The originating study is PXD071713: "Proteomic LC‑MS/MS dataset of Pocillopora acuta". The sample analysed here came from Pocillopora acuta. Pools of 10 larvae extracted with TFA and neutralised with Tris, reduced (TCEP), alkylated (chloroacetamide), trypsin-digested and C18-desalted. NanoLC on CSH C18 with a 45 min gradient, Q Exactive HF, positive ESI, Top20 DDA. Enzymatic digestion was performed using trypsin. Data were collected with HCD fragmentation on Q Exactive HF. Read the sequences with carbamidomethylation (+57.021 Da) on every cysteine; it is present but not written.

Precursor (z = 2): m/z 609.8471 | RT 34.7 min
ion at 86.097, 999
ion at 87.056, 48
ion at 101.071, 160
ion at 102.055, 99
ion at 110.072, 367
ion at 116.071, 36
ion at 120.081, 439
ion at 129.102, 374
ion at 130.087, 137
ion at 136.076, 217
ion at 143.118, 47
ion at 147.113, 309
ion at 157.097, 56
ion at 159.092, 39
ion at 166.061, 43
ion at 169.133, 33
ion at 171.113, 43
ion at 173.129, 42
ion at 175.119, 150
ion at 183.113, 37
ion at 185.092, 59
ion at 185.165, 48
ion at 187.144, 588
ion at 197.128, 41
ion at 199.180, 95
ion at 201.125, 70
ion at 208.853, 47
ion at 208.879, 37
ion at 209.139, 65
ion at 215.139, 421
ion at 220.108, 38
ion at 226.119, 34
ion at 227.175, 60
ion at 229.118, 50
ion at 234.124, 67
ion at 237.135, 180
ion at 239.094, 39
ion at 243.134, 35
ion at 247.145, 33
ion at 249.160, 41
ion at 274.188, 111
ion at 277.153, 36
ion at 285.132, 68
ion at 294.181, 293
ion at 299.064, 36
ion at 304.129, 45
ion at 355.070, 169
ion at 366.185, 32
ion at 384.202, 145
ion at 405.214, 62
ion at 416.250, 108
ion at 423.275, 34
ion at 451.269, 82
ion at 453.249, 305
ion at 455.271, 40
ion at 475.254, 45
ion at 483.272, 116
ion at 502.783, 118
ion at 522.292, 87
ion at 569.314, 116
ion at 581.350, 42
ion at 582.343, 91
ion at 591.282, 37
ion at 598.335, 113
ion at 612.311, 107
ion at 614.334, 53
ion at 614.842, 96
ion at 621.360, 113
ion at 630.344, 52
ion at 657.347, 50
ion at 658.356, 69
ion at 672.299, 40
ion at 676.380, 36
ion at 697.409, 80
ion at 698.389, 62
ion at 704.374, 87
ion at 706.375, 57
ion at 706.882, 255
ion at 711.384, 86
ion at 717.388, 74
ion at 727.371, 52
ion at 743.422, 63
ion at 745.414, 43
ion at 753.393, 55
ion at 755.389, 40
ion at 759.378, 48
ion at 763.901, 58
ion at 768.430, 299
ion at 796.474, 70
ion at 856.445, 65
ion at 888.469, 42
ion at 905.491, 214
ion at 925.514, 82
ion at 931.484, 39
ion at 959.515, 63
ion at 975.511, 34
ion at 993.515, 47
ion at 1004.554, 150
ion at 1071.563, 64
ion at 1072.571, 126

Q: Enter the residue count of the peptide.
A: Residues: 10.

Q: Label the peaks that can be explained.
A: 147.11 -> y1; 294.18 -> y2; 522.29 -> y4; 621.36 -> y5; 768.43 -> y6; 905.49 -> y7; 453.25 -> y7++; 1004.55 -> y8; 502.78 -> y8++; 215.14 -> b2; 451.27 -> b4; 598.34 -> b5; 697.41 -> b6; 796.47 -> b7; 925.51 -> b8; 129.10 -> y1-H2O; 130.09 -> y1-NH3; 277.15 -> y2-NH3; 405.21 -> y3-H2O; 888.47 -> y7-NH3; 197.13 -> b2-H2O; 187.14 -> a2; 423.28 -> a4; 201.13 -> VE-CO internal; 209.14 -> VH-CO internal; 229.12 -> VE internal; 237.14 -> VH internal; 247.15 -> FV internal; 384.20 -> VHF internal; 475.25 -> FVVE internal; 483.27 -> VHFV internal; 86.10 -> L/I immonium; 102.06 -> E immonium; 110.07 -> H immonium; 120.08 -> F immonium

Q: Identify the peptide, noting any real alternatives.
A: TIVHFVVEFK
Estimated probability: 99%

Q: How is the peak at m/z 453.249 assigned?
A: That's y7++ at m/z 453.249, in other words the last 7 residues (HFVVEFK), charge 2+.